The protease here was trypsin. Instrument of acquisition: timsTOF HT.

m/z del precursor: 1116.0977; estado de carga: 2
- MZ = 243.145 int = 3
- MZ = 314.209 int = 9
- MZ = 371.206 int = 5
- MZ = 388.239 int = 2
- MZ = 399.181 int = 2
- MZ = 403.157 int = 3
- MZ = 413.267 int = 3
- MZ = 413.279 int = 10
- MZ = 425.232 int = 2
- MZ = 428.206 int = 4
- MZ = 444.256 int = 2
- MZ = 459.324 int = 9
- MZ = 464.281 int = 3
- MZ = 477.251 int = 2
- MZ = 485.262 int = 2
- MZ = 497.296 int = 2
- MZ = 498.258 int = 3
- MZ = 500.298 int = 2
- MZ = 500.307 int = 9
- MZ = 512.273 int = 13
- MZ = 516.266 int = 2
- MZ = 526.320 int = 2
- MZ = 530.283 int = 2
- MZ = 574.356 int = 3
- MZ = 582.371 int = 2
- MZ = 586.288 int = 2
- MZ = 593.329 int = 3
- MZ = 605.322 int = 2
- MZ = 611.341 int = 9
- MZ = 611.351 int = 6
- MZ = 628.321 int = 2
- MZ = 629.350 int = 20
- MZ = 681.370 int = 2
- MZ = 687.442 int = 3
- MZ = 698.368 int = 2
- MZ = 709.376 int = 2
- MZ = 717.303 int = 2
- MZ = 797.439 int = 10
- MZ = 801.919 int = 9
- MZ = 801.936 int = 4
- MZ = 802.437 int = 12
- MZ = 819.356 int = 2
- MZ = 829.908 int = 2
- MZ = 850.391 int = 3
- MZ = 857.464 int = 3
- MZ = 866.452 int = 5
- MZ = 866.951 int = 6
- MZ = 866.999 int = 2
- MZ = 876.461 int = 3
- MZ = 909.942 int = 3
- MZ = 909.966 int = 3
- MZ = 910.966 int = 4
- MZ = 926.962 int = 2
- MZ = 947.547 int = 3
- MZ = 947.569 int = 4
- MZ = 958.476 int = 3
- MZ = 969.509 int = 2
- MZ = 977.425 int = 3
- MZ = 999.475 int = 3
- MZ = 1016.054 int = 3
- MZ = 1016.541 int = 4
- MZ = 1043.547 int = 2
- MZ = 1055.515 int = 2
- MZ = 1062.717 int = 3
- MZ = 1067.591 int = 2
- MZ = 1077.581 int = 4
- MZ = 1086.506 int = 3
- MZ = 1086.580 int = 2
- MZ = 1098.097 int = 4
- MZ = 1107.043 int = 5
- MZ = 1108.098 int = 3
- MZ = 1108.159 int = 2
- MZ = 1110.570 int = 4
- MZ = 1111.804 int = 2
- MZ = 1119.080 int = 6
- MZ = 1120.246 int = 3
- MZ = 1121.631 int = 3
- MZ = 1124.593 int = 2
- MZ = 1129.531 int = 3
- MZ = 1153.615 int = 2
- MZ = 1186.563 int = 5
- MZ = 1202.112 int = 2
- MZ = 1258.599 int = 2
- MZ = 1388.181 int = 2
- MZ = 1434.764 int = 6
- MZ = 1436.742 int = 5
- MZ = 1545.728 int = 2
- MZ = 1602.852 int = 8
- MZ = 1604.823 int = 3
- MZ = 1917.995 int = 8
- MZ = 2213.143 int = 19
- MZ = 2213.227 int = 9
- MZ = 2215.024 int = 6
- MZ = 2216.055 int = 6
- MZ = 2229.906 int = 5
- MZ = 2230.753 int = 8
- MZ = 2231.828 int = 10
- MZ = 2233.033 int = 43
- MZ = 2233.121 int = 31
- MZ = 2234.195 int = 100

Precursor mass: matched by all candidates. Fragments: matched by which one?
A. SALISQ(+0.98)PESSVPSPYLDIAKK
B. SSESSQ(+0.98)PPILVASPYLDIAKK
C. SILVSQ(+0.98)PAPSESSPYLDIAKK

C, that is, SILVSQ(+0.98)PAPSESSPYLDIAKK. Looking at matched b and y ions, we get 5 for A, 4 for B and 18 for C.

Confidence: 0.99
Annotation: 314.209 (b(3)) | 413.279 (b(4)) | 459.324 (y(4)) | 500.307 (b(5)) | 574.356 (y(5)) | 611.341 (b(6)-H2O) | 629.350 (b(6)) | 687.442 (y(6)) | 709.376 (b(7)-NH3) | 797.439 (b(8)) | 801.919 (y(15)++) | 866.452 (y(16)++) | 866.951 (y(16)++ M+1) | 909.966 (y(17)++) | 947.547 (y(8)) | 1016.054 (y(19)++) | 1110.570 (b(11)) | 1121.631 (y(10)) | 1434.764 (y(13)) | 1602.852 (y(15)) | 1917.995 (y(18))